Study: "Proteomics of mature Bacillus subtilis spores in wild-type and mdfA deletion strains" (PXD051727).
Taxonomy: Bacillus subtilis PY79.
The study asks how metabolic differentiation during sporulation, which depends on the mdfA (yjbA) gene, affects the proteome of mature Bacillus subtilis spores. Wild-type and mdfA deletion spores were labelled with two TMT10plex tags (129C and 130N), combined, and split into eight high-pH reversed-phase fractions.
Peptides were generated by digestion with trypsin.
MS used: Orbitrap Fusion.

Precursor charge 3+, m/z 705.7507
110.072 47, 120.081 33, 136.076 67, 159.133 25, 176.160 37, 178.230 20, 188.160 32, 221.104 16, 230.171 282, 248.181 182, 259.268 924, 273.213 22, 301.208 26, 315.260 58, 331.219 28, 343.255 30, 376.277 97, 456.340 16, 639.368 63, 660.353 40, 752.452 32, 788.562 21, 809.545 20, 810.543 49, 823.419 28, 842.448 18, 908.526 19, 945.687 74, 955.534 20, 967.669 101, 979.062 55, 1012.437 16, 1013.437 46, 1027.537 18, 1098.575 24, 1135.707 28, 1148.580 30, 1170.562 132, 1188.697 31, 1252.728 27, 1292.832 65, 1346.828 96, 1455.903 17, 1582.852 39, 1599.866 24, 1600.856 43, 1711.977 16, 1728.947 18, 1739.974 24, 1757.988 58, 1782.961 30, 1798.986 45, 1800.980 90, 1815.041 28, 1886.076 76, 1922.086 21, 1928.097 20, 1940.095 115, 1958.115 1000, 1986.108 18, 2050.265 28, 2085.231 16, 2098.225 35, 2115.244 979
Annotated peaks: 376.277: y1 +K[TMT6plex]; 945.687: y4 +VLK[TMT6plex]; 1292.832: y7 +PID[Cation:Na]; 1455.903: y8 +Y; 1815.041: y12; 301.208: b1 +[TMT6plex]-A; 660.353: b5; 823.419: b6 +Y; 1170.562: b9 +PID[Cation:Na]; 1739.974: b12 +VLK[TMT6plex]; 273.213: a1; 1711.977: a12; 2115.244: precursor; 136.076: Imm-Y; 230.171: whole tag
Leading candidate: [TMT6plex]-AGSSQYPIDVLK[TMT6plex]K[TMT6plex] with a sodium ion in place of a proton (+21.982 Da); the site is not settled (uncertain)
Precursor neutral mass: 2114.230 Da